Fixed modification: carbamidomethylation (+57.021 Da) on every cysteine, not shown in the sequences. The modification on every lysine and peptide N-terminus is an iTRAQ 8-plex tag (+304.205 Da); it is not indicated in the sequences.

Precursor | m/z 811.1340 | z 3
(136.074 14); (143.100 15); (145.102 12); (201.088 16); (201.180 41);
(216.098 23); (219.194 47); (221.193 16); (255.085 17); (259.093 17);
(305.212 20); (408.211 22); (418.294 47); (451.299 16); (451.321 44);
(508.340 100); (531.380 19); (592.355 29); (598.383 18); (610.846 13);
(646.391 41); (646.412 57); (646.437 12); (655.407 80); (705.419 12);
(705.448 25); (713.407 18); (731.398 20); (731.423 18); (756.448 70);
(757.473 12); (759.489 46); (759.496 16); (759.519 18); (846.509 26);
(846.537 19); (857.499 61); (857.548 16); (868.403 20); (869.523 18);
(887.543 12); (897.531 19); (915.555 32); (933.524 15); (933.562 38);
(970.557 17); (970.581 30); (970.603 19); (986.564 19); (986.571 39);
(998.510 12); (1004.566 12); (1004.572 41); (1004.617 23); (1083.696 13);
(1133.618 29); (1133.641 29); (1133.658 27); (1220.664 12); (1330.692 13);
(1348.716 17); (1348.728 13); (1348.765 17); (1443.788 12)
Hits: {"LLDISSAESQLLTTFGK": 0.99}
Monoisotopic mass: 2430.3831 Da; Precursor mass error: -1.2 ppm; Explained intensity: 49%; Bonds covered: 15 of 16; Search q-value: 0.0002; Measured neutral mass: 2430.380 Da
Fragment matches:
* 201.088 = internal-AE
* 216.098 = internal-SQ
* 305.212 = tag ion
* 418.294 = b1
* 451.321 = y1
* 508.340 = y2
* 531.380 = b2
* 646.412 = b3
* 655.407 = y3
* 756.448 = y4
* 759.489 = b4
* 846.537 = b5
* 857.499 = y5
* 915.555 = b6-H2O
* 933.562 = b6
* 970.581 = y6
* 986.571 = b7-H2O
* 1133.641 = b8
* 1220.664 = b9
* 1330.692 = b10-H2O
* 1348.728 = b10
* 1443.788 = b11-H2O

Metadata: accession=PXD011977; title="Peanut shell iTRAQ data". Organism: Arachis hypogaea. Experimental condition: run type: fraction series; material: shell; extract: high-pH reversed-phase peptide fraction; itraq channels: mixed treatment conditions. Proteolysis was carried out with trypsin. The experiment used TripleTOF 5600 as its mass spectrometer.